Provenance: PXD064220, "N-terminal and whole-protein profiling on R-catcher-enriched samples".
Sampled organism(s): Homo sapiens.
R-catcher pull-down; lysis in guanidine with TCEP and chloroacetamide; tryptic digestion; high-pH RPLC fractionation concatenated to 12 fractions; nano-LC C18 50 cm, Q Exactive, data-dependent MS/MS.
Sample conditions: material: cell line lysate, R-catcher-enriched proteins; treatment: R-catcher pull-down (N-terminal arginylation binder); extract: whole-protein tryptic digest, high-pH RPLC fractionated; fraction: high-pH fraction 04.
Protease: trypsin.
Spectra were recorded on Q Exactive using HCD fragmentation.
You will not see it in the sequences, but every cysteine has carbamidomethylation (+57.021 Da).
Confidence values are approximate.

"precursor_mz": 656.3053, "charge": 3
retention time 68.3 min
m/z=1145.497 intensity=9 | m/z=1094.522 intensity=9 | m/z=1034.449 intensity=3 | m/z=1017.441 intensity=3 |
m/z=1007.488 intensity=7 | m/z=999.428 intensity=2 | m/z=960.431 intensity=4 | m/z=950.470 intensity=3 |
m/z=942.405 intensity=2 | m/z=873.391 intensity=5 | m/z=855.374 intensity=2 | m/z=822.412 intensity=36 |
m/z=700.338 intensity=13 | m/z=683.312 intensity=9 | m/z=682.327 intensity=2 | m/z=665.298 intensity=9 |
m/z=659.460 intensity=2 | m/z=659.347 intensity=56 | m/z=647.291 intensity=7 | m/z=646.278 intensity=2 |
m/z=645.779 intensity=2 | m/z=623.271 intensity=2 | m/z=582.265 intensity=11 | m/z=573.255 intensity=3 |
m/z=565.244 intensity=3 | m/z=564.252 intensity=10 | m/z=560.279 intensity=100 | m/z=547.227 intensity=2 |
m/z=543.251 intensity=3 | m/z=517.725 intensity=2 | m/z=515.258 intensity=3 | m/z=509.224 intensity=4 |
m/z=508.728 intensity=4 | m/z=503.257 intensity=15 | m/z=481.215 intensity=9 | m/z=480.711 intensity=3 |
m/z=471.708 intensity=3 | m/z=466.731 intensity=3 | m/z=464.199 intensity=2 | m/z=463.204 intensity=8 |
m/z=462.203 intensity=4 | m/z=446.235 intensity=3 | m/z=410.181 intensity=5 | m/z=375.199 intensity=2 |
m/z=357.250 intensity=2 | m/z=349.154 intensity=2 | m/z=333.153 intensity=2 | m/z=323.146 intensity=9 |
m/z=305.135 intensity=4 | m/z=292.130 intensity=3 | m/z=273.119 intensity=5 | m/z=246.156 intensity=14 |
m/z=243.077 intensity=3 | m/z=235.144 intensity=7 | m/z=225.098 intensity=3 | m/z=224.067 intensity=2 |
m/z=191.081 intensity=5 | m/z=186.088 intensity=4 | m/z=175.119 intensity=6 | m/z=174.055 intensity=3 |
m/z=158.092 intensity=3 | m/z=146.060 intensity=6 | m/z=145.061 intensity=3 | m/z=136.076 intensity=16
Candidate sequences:
  ELFRSTGHGGRCHHCR [20%]
  TFPTM[Oxidation]KM[Oxidation]FEYVRNDR [5%]
More than one peptide fits the precursor and some of the fragments.
Neutral mass: 1965.894 Da
Peak identities (first sequence): 158.092 -> y1-NH3 | 175.119 -> y1 | 305.135 -> y4++ | 463.204 -> y6++